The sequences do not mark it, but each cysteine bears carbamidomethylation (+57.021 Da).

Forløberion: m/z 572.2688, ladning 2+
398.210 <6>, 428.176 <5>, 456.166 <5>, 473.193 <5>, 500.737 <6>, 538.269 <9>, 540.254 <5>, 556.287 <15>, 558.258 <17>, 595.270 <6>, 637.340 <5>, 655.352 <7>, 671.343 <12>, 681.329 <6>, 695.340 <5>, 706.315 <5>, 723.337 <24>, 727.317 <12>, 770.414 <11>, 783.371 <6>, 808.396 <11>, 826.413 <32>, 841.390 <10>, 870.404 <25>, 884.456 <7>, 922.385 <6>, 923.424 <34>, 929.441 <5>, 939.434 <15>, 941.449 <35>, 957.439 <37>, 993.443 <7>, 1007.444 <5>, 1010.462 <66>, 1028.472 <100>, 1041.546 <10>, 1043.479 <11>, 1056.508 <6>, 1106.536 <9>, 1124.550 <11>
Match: SDGNVIHFSAP [very strong]
Modifications: none
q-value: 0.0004
Order not shown by the fragments: D2-G3
Identified fragments:
558.258,y5
671.343,y6
770.414,y7
884.456,y8
1056.508,y10
473.193,b5
723.337,b7
870.404,b8
957.439,b9
1028.472,b10
540.254,y5-H2O
456.166,b5-NH3
706.315,b7-NH3
939.434,b9-H2O
1010.462,b10-H2O
695.340,a7
929.441,a9

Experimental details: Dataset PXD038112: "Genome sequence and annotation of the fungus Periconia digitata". Source organism: Periconia digitata. Sample conditions: strain: Y3 (CNCM I-4278); material: mycelium. The digestion used trypsin. Acquisition instrument: timsTOF Pro.